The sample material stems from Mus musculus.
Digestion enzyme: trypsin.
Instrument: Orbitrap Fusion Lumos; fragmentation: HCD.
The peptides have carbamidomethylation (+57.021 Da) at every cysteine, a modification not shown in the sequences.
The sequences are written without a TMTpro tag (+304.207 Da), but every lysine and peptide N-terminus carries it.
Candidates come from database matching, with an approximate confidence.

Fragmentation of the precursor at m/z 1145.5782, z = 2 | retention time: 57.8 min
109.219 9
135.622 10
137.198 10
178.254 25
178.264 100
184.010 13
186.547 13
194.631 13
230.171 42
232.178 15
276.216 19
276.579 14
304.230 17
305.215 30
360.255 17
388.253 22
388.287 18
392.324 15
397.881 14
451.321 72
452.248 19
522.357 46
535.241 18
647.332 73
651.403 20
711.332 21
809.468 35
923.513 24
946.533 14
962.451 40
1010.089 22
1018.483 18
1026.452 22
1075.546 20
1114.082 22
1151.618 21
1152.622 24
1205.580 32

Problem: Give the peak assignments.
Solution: [(451.321, "y(1)"), (522.357, "y(2)"), (651.403, "y(3)"), (809.468, "y(5)"), (923.513, "y(6)"), (1151.618, "y(8)"), (452.248, "b(1)"), (711.332, "b(4)"), (1026.452, "b(6)"), (647.332, "b(4)-CH4SO"), (962.451, "b(6)-CH4SO"), (305.215, "whole tag"), (1152.622, "y(8) M+1")]

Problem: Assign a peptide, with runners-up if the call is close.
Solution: M(ox)SGDWELEVNGTEAK [0.99]